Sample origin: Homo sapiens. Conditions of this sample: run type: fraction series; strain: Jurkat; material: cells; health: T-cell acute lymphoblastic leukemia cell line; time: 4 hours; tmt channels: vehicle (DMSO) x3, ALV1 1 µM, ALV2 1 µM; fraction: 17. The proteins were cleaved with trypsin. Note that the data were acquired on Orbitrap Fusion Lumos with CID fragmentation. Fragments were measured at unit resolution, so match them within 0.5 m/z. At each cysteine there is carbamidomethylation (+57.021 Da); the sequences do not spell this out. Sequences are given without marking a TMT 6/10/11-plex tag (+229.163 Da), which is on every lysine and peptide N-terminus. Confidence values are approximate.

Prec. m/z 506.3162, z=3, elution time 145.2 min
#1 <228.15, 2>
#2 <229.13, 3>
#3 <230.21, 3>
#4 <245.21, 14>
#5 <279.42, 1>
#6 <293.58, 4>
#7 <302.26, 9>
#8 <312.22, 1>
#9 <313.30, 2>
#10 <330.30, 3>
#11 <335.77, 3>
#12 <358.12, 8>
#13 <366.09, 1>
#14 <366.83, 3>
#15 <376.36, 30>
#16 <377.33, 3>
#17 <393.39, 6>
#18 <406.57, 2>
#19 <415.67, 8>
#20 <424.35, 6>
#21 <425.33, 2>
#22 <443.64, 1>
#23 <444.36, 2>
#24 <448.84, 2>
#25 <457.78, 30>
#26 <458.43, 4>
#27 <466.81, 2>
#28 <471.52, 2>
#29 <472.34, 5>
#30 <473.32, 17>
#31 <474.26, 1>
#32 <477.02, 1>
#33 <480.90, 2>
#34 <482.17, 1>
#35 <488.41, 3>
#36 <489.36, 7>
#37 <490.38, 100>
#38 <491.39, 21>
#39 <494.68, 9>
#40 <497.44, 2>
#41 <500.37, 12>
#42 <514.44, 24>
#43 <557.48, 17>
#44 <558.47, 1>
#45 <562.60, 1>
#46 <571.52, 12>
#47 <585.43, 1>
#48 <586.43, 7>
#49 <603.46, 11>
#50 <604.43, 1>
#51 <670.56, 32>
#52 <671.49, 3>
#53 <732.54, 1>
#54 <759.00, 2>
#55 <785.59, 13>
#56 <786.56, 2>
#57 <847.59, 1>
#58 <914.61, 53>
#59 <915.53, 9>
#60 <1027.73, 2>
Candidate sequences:
1. TLLIDELNK, high, 99%
Mods: only the fixed ones; Elemental formula: C63[13C]8H123N13[15N]2O20; Backbone bonds with an ion: 6 of 8; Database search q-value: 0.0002; Protein: Anillin (ANLN, Q9NQW6); Stretches of unproven order: T1-L3
Fragment matches:
mz,ion
302.26,y3²⁺
335.77,b4²⁺
366.83,y4²⁺
376.36,y1
377.33,y1 13C
393.39,b5²⁺
424.35,y5²⁺
457.78,b6²⁺
473.32,y2-NH3
474.26,y2-NH3 13C
490.38,y2
491.39,y2 13C
500.37,p-H2O³⁺
514.44,b7²⁺
557.48,b3
558.47,b3 13C
571.52,b8²⁺
586.43,y3-NH3
603.46,y3
604.43,y3 13C
670.56,b4
671.49,b4 13C
732.54,y4
785.59,b5
786.56,b5 13C
847.59,y5
914.61,b6
915.53,b6 13C
1027.73,b7